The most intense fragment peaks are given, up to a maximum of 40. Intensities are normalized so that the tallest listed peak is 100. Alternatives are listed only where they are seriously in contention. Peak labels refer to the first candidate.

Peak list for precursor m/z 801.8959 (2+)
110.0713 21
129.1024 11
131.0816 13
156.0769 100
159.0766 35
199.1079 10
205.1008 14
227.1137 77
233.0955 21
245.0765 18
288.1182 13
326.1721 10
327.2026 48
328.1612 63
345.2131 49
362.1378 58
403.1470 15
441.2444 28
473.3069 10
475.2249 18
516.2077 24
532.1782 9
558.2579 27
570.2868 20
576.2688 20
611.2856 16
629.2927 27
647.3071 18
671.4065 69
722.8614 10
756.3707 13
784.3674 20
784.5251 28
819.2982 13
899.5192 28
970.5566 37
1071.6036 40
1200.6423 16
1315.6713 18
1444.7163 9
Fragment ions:
ion	m/z
y3	345.2131
y4	473.3069
y6	671.4065
y8	899.5192
y9	970.5566
y10	1071.6036
y11	1200.6423
y12	1315.6713
y13	1444.7163
y13^2	722.8614
b2	159.0766
b3	288.1182
b4	403.1470
b8	819.2982
y1-H2O	129.1024
y3-H2O	327.2026
a2	131.0816
internal DLP	326.1721
Proposed peptides:
* SAEDETADLPTKPTK: confident, 99%
Chemical formula: C67H111N17O28
Calculated monoisotopic mass: 1601.7784 Da
Share of listed intensity explained: 41%
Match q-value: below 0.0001
Species: Bos taurus
Observed mass: 1601.777 Da
Residues whose order the peaks leave open: S1-A2, P10-T11, P13-K15

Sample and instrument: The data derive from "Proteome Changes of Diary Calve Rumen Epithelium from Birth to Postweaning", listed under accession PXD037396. The sample is from Bos taurus. Sample conditions: strain: Holstein; material: rumen epithelium. The proteins had been digested by trypsin. Mass spectrometer: Q Exactive HF. Fragmentation method: HCD.